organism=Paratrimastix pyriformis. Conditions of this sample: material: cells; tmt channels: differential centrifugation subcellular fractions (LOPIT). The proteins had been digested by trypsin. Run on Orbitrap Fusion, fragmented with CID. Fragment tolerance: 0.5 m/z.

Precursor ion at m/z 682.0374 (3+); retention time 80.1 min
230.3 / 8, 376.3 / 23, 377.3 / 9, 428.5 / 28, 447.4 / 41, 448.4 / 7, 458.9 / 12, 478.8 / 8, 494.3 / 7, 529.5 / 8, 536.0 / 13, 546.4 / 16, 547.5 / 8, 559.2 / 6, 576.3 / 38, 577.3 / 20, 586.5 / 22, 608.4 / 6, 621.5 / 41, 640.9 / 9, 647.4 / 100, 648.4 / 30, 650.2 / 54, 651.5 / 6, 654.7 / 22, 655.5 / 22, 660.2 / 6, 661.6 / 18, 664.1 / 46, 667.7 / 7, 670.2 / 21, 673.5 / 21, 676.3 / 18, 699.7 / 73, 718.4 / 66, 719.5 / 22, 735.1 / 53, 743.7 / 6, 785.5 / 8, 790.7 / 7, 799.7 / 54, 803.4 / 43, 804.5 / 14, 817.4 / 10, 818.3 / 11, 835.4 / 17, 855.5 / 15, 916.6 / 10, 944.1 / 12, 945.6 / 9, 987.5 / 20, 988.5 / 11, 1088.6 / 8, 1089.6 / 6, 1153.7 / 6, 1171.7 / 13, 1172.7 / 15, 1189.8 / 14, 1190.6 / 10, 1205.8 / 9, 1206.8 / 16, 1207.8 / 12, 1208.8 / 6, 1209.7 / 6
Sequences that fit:
1. [TMT6plex]-SLEEDLATTHAAEAK[TMT6plex] (confident, 99%)
Mods: a TMT 6/10/11-plex tag on the N-terminus and a TMT 6/10/11-plex tag on K15 | Calculated mass: 2043.0890 Da | Error: +0.7 ppm | Backbone bonds with an ion: 10 of 14 | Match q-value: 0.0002 | Protein: RhoGEF domain (PAPYR_6273, A0ABQ8UHZ3) | Position in protein: 102-116 | Protein's organism: Paratrimastix pyriformis | Measured neutral mass: 2043.090 Da | Residues the ladder does not order: S1-D5
Peak annotations: 376.3 y1 +K[TMT6plex], 447.4 y2 +A, 576.3 y3 +E, 647.4 y4 +A, 718.4 y5 +A, 855.5 y6 +H, 428.5 y6++, 478.8 y7++ +T, 529.5 y8++ +T, 621.5 y10++ +LA, 803.4 b5, 916.6 b6 +L, 458.9 b6++, 987.5 b7 +A, 494.3 b7++, 1088.6 b8 +T, 664.1 b10++ +TH, 699.7 b11++ +A, 735.1 b12++ +A, 799.7 b13++ +E, 835.4 b14++ +A, 785.5 b5-H2O, 536.0 b8-H2O++, 586.5 b9-H2O++, 676.3 p-H2O+++, 448.4 y2 iso1, 648.4 y4 iso1, 719.5 y5 iso1, 804.5 b5 iso1, 988.5 b7 iso1, 1089.6 b8 iso1